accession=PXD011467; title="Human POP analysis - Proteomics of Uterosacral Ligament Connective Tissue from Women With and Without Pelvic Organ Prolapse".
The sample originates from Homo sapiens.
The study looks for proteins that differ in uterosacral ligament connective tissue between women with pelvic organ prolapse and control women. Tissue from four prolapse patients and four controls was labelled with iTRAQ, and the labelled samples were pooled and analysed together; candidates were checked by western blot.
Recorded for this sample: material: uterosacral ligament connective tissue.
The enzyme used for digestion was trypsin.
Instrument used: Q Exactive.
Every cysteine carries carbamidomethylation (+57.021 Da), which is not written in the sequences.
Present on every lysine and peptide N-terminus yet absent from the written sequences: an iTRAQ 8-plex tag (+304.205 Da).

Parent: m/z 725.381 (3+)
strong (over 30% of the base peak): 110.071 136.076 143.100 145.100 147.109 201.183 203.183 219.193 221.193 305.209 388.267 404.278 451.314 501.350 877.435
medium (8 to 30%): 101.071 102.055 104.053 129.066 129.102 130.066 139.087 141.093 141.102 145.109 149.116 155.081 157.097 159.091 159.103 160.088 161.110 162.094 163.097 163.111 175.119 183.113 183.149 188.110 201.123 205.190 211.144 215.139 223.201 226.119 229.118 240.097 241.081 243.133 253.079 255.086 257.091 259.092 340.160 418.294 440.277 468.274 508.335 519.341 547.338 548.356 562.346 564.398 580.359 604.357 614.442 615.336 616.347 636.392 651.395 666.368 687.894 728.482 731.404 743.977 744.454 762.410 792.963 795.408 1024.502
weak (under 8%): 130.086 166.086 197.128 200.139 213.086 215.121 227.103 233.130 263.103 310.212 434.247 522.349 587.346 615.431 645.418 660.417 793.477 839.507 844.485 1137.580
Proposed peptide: YFFDFLEEQAEK [0.99]
Modifications: only the fixed ones
Molecular formula: C89[13C]14H148N20[15N]2O29
Calculated monoisotopic mass: 2173.1193 Da
Share of listed intensity explained: 23%
Bonds covered: 9 of 11
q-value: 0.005
Protein match: Plexin-D1 (PLXND1, Q9Y4D7)
Residues: 1739-1750
Taxon: Homo sapiens
Observed mass: 2173.121 Da
Order not fixed by the main ion series: E7-Q9
Annotation: 101.071 (immonium Q) | 102.055 (immonium E) | 136.076 (immonium Y) | 305.209 (cleaved tag) | 440.277 (a1) | 451.314 (y1) | 468.274 (b1) | 562.346 (y2-H2O) | 580.359 (y2) | 587.346 (a2) | 615.336 (b2) | 651.395 (y3) | 762.410 (b3) | 877.435 (b4) | 1024.502 (b5) | 1137.580 (b6)